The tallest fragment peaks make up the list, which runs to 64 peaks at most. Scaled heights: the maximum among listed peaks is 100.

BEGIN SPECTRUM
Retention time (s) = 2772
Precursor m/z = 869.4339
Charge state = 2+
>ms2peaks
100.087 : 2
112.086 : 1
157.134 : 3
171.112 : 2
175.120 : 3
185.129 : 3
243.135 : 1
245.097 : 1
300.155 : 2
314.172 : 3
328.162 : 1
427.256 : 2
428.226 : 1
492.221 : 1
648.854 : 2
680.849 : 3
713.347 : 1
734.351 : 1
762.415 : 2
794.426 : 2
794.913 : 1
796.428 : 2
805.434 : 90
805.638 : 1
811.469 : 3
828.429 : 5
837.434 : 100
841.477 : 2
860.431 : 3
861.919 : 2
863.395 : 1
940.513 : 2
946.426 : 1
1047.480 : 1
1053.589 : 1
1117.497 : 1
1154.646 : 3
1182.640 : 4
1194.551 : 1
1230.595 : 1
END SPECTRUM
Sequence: AIEILRDEIEM[+15.9949]SM[+15.9949]R
P(correct): 0.90
Modified residues: oxidation on M11 and oxidation on M13
Formula: C71H124N20O26S2
Calculated monoisotopic mass: 1736.8437 Da
Precursor mass error: +5.5 ppm
Intensity explained: 50%
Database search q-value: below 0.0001
Organism: Saccharomyces cerevisiae
Observed mass: 1736.853 Da
Residues whose order the peaks leave open: A1-I2, L5-D7, M11-M13
Assigned peaks:
175.120 → y1
185.129 → b2
314.172 → b3
427.256 → b4
811.469 → b7
940.513 → b8
1053.589 → b9
1182.640 → b10
734.351 → y6-CH4SO
863.395 → y7-CH4SO
157.134 → a2
1154.646 → a10
837.434 → p-CH4SO²⁺
860.431 → p-H2O²⁺
112.086 → R-NH3 immonium

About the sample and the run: The sample was prepared from Saccharomyces cerevisiae. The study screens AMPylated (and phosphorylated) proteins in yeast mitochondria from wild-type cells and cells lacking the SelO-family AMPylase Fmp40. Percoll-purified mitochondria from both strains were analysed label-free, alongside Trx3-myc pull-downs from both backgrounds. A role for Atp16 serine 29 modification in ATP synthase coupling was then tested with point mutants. Experimental condition: material: mitochondria; genotype: fmp40 deletion; method: Orbitrap Exploris 480, DDA positive mode. enzyme=trypsin. Fragmented using HCD.